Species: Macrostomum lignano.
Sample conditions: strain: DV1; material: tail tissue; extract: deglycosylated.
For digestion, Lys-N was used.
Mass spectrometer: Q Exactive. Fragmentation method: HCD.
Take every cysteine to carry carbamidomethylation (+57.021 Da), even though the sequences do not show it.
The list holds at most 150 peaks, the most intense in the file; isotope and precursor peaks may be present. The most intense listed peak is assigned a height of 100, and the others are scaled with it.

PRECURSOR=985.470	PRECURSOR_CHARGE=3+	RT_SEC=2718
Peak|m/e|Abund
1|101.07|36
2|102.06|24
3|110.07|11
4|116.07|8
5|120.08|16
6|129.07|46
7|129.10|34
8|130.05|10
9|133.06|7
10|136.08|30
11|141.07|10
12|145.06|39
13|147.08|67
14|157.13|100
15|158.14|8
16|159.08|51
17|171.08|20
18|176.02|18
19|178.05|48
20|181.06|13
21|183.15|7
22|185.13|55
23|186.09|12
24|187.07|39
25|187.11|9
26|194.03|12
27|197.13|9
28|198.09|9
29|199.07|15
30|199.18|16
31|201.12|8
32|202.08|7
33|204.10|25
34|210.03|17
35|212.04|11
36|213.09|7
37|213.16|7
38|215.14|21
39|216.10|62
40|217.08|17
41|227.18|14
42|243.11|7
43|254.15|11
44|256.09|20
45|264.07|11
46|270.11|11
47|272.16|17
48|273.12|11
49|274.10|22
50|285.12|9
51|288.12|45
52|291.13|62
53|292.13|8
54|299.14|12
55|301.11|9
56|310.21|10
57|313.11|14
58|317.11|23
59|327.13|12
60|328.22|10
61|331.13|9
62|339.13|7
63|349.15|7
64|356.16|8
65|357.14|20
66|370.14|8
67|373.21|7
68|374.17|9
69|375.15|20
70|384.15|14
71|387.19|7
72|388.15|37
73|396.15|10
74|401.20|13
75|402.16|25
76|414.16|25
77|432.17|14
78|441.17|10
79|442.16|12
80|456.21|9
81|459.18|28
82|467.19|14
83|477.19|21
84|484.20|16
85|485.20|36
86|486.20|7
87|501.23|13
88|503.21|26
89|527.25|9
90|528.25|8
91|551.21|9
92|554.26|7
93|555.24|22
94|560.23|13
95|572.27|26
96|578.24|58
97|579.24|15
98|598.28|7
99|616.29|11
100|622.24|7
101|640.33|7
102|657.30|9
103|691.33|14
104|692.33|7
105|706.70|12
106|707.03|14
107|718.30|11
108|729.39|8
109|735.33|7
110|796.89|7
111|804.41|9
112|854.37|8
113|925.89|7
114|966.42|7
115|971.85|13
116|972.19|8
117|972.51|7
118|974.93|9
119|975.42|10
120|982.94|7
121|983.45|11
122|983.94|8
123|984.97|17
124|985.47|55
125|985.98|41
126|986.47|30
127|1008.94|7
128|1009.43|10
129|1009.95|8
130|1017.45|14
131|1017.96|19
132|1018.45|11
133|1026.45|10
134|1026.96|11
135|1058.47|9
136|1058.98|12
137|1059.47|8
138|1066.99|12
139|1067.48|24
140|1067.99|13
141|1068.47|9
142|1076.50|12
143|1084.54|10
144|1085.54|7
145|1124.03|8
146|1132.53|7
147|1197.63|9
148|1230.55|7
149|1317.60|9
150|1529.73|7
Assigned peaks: {"147.08": "y2", "204.10": "y3", "291.13": "y4", "477.19": "y6", "578.24": "y7", "691.33": "y8", "804.41": "y9", "185.13": "b2", "272.16": "b3", "387.19": "b4", "501.23": "b5", "572.27": "b6", "735.33": "b7", "982.94": "b17++", "1026.45": "b18++", "1132.53": "b20++", "129.07": "y2-H2O", "186.09": "y3-H2O", "273.12": "y4-H2O", "402.16": "y5-H2O", "459.18": "y6-H2O", "560.23": "y7-H2O", "254.15": "b3-H2O", "484.20": "b5-NH3", "554.26": "b6-H2O", "555.24": "b6-NH3", "718.30": "b7-NH3", "1017.45": "b18-H2O++", "1017.96": "b18-NH3++", "1066.99": "b19-H2O++", "1067.48": "b19-NH3++", "157.13": "a2", "985.47": "p+++", "198.09": "int SGA-H2O", "216.10": "int SGA", "256.09": "int GES-H2O", "270.11": "int TGE-H2O", "274.10": "int GES", "288.12": "int TGE", "301.11": "int DNA", "310.21": "int LIT-H2O", "317.11": "int SDN", "328.22": "int LIT", "331.13": "int GESG", "349.15": "int NAY", "375.15": "int TGES", "388.15": "int SDNA", "401.20": "int ITGE", "528.25": "int RENQ", "101.07": "imm(Q)", "102.06": "imm(E)", "136.08": "imm(Y)", "158.14": "a2 13C", "292.13": "y4 13C", "579.24": "y7 13C", "692.33": "y8 13C", "983.45": "b17++ 13C", "983.94": "b17++ 13C2", "1018.45": "b18-NH3++ 13C", "1026.96": "b18++ 13C", "1067.99": "b19-NH3++ 13C"}
Possible identities:
1. AISDNAYSNMLQERENQSVLITGESGAG (fairly confident)
Molecular formula: C121H196N36O48S | Theoretical neutral mass: 2953.3723 Da | Share of listed intensity explained: 53% | Backbone bonds with an ion: 15 of 27 | Neutral mass: 2953.388 Da | Peptide ends: one end was not made by the enzyme | Order not fixed by the main ion series: A1-I2, S8-Q17, G23-E24, A27-G28